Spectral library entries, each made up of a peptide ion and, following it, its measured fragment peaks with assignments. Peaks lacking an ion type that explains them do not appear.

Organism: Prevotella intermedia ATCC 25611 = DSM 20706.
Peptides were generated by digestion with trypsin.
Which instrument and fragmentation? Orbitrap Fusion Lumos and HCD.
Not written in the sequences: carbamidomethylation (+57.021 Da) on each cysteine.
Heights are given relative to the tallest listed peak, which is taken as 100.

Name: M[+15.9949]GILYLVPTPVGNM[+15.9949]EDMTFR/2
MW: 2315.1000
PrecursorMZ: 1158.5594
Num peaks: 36
175.119 3 y1
205.064 7 b2
254.150 3 b3-CH4SO
284.197 5 internal GIL
290.153 13 a3
318.148 36 b3
367.234 3 b4-CH4SO
390.239 7 internal ILY
403.238 4 a4
431.232 11 b4
530.298 10 b5-CH4SO
554.276 14 y4
566.300 11 a5
594.296 14 b5
643.383 12 b6-CH4SO
656.788 2 y11 2+
669.302 4 y5
679.385 8 a6
707.379 8 b6
742.450 7 b7-CH4SO
778.451 4 a7
806.450 4 b7
1052.446 3 y9-CH4SO
1116.447 2 y9
1248.566 10 y11-CH4SO
1312.563 7 y11
1349.615 2 y12-CH4SO
1446.667 100 y13-CH4SO
1492.654 4 y13-H2O
1493.651 4 y13-NH3
1510.664 61 y13
1545.735 16 y14-CH4SO
1609.731 10 y14
1658.820 9 y15-CH4SO
1722.816 4 y15
1821.877 4 y16-CH4SO
Chance of being right: 99%

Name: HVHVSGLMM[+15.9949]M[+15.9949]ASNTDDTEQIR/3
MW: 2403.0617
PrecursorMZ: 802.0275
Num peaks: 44
110.071 15 immonium H
175.119 17 y1
191.084 5 internal M[+15.9949]A-CO
209.139 31 a2
219.079 8 internal M[+15.9949]A
237.134 40 b2
279.083 6 internal MM[+15.9949]
288.203 8 y2
295.078 12 internal M[+15.9949]M[+15.9949]
309.161 6 b6 2+
356.183 21 b3-H2O
365.703 22 b7 2+
374.193 8 b3
416.261 14 y3
431.223 39 b8 2+
473.261 11 b4
504.741 94 b9 2+
545.304 9 y4
560.294 7 b5
578.259 38 b10 2+
613.778 10 b11 2+
616.286 5 y11-H2O 2+
617.315 12 b6
646.352 41 y5
702.404 18 a7
730.400 53 b7
761.379 44 y6
833.447 6 a8
861.440 44 b8
876.405 48 y7
944.477 6 b9-CH4SO
959.442 7 y8-H2O
977.454 49 y8
1008.477 19 b9
1073.485 9 y9-H2O
1074.472 20 y9-NH3
1091.497 60 y9
1160.517 13 y10-H2O
1161.506 29 y10-NH3
1178.529 100 y10
1231.556 6 y11-H2O
1232.545 15 y11-NH3
1249.566 45 y11
1332.602 10 y12-CH4SO
Chance of being right: 95%
Other possibilities: HVHVSGLM[+15.9949]MM[+15.9949]ASNTDDTEQIR - 5%